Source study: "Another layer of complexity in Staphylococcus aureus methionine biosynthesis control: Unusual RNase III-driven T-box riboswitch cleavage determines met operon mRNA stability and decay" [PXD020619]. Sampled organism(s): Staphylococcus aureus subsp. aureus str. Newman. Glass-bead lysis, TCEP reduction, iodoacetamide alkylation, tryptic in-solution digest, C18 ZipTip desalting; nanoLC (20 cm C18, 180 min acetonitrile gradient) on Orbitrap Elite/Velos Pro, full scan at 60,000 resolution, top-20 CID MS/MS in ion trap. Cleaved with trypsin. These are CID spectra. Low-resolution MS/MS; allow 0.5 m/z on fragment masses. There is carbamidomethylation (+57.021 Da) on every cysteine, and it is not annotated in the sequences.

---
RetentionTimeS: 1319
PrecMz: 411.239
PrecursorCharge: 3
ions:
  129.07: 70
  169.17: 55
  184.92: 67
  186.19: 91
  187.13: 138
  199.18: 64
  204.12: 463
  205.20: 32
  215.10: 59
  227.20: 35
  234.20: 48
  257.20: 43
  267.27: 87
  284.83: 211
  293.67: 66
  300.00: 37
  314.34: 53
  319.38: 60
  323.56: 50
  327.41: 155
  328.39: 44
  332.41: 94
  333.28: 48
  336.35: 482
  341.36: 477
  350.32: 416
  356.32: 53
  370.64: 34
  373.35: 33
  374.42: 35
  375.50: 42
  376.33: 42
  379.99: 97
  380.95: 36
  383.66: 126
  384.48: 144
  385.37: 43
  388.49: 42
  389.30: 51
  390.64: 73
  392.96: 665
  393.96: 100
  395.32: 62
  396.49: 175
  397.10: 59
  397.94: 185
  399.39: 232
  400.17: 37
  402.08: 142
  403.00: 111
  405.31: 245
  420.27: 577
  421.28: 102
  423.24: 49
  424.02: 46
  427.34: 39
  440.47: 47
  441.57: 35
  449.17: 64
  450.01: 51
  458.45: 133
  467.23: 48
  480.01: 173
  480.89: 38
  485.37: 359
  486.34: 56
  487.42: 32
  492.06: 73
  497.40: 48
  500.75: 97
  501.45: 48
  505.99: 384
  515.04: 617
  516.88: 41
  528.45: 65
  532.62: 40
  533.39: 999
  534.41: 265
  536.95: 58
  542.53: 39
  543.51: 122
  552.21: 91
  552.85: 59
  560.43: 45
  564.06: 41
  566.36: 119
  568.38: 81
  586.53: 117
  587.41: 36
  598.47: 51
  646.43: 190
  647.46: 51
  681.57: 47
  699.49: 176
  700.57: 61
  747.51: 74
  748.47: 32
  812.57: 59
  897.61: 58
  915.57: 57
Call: RKAETLISEGK (high)
Modified residues: none
Chemical formula: C52H94N16O18
Matched intensity: 54%
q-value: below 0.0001
Protein match: Pseudouridine synthase (rluB, A0A0H3K887)
Position in protein: 21-31
Taxon: Staphylococcus aureus
Neutral mass: 1230.695 Da
Stretches of unproven order: R1-A3, S8-E9
Fragment matches:
y2-H2O: 186.19
y2-NH3: 187.13
y2: 204.12
b2-H2O or y5²⁺: 267.27
b5-H2O²⁺: 284.83
b6-H2O²⁺: 341.36
b6²⁺: 350.32
b3: 356.32
b7-H2O²⁺: 397.94
parent-H2O³⁺: 405.31
y4: 420.27
y4 M+1: 421.28
b4: 485.37
b4 M+1: 486.34
b9-H2O²⁺: 505.99
b9²⁺: 515.04
y5: 533.39
y5 M+1: 534.41
b10²⁺: 543.51
b5-H2O: 568.38
b5: 586.53
b5 M+1: 587.41
y6: 646.43
y6 M+1: 647.46
b6: 699.49
b6 M+1: 700.57
y7: 747.51
y7 M+1: 748.47
b7: 812.57